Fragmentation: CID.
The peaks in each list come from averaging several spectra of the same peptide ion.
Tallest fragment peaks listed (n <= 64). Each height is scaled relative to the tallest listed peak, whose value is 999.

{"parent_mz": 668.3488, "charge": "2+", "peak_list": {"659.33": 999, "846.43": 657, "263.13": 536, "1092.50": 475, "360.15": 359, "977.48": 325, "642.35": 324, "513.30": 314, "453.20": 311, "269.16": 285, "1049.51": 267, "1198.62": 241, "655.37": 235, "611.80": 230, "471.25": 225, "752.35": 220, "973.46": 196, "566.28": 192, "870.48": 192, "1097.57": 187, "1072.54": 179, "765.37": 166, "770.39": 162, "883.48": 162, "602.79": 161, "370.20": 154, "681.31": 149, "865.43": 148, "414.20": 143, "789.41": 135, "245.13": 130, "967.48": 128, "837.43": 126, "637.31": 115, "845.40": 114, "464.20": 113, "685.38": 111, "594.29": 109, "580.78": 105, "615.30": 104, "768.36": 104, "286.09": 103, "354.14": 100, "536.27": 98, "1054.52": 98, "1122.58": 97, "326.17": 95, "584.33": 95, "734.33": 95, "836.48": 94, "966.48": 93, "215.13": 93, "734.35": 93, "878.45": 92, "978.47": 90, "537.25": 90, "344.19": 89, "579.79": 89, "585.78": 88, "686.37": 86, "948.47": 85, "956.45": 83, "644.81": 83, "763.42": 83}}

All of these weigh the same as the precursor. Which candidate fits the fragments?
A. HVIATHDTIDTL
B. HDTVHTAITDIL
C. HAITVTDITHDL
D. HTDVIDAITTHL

Candidate D: HTDVIDAITTHL. Matched b and y ion counts: 2 for A, 5 for B, 2 for C and 17 for D.

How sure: confident
Fragment ions: y2 = 269.16, b3 = 354.14, y3 = 370.20, b4 = 453.20, y4 = 471.25, b5 = 566.28, y5 = 584.33, b11 2+ = 602.79, y6 = 655.37, precursor-H2O 2+ = 659.33, b6 = 681.31, b7-H2O = 734.35, b7 = 752.35, y7 = 770.39, a8 = 837.43, b8 = 865.43, y8 = 883.48, b9-H2O = 948.47, b9 = 966.48, b10-H2O = 1049.51, y10 = 1097.57, y11 = 1198.62